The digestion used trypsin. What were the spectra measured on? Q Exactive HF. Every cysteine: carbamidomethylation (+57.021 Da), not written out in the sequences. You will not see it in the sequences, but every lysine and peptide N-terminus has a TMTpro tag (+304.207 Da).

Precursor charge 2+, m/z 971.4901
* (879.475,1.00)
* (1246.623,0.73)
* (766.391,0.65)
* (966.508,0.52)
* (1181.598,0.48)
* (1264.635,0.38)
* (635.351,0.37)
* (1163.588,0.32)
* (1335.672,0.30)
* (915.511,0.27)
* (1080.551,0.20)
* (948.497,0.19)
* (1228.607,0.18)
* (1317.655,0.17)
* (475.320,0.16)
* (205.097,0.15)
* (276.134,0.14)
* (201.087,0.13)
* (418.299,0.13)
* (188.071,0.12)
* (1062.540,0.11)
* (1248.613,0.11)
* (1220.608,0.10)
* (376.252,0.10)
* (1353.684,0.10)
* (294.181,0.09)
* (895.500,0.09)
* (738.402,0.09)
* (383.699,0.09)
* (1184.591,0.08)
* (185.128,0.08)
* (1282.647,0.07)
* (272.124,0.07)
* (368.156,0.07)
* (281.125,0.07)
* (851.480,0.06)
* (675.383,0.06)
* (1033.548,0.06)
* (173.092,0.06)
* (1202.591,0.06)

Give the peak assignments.
173.092 is internal-TA | 185.128 is internal-AI | 201.087 is internal-AE | 205.097 is y(1) | 272.124 is internal-AEA | 276.134 is y(2) | 376.252 is b(1) | 475.320 is b(2) | 635.351 is b(3) | 766.391 is b(4) | 851.480 is a(5) | 879.475 is b(5) | 948.497 is b(6)-H2O | 966.508 is b(6) | 1062.540 is b(7)-H2O | 1080.551 is b(7) | 1163.588 is b(8)-H2O | 1181.598 is b(8) | 1264.635 is b(9)-H2O | 1282.647 is b(9) | 1335.672 is b(10)-H2O | 1353.684 is b(10)

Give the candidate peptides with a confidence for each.
AVCMLSNTTAIAEAW
Assignment confidence: almost certain, 99%
Not ruled out: none

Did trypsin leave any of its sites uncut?
None.